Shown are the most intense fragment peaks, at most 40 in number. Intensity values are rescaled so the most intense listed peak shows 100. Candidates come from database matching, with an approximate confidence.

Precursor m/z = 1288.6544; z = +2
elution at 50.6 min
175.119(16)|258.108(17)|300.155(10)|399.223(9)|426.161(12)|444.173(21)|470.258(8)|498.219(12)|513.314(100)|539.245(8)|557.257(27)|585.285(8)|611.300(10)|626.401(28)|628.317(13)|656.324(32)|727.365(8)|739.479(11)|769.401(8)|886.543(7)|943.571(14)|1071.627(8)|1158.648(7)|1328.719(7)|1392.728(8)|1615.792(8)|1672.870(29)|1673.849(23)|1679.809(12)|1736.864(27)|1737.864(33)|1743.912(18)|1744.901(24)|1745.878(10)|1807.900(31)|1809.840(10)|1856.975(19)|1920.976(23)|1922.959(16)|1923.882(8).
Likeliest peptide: AGEADLVIAGGTESM(+15.99)SGAGFILPGAIR - 0.99
PTMs: oxidation on M15
Elemental formula: C111H182N30O38S
Share of listed intensity explained: 72%
Observed mass: 2575.294 Da
Peaks accounted for: y5 at 513.314, y18 M+1 at 1737.864, b7 at 656.324, y19 at 1807.900, y18-64 at 1672.870, y6 at 626.401, b6 at 557.257, y18 at 1736.864, y20 at 1920.976, b5 at 444.173, y20-64 at 1856.975, b3 at 258.108, y1 at 175.119, y9 at 943.571, b5-18 at 426.161, y7 at 739.479, internal ADL at 300.155, internal ADLV at 399.223, y11 at 1071.627, b6-18 at 539.245, b8 at 769.401, y14 at 1392.728, y12 at 1158.648, y8 at 886.543

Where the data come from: Proteolysis: trypsin. How were the spectra acquired? On Q Exactive HF, using HCD.